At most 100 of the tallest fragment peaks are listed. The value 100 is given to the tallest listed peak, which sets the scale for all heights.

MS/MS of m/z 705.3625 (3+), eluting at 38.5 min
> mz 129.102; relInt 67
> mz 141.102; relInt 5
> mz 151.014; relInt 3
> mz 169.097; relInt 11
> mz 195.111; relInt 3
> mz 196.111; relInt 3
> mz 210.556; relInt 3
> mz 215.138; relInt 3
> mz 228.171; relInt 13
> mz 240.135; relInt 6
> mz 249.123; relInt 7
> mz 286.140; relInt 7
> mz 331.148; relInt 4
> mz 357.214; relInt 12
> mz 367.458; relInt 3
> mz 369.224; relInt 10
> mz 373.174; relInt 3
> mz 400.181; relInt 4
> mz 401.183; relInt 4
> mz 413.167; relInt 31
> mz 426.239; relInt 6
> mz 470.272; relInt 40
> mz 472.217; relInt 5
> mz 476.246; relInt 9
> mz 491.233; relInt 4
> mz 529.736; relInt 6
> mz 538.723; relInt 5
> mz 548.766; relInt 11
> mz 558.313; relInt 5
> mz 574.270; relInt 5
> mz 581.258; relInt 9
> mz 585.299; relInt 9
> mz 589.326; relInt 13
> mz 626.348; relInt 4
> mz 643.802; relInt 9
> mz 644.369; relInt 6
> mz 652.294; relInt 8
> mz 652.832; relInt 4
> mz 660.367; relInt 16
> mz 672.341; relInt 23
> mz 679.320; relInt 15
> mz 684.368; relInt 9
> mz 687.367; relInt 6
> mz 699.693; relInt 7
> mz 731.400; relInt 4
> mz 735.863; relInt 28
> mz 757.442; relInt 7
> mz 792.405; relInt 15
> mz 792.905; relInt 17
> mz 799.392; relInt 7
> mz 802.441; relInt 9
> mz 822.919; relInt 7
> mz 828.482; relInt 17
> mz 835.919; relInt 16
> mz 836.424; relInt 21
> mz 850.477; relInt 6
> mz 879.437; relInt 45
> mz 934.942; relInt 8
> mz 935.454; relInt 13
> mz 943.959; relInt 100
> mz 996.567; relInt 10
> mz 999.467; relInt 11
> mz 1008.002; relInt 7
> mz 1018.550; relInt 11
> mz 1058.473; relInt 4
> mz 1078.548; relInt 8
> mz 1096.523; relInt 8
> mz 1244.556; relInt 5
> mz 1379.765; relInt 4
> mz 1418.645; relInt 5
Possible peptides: not identified

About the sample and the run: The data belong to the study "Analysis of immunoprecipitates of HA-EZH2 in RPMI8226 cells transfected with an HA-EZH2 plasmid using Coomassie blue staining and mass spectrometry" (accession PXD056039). The sample is from Homo sapiens. Sample details: strain: RPMI8226; material: myeloma cell line immunoprecipitate; genotype: transfected with HA-EZH2 plasmid; treatment: anti-HA immunoprecipitation (bait HA-EZH2); extract: anti-HA immunoprecipitate, SDS-PAGE gel band, trypsin digest. Proteolysis: trypsin. The instrument was LTQ Orbitrap, and the fragmentation method was HCD.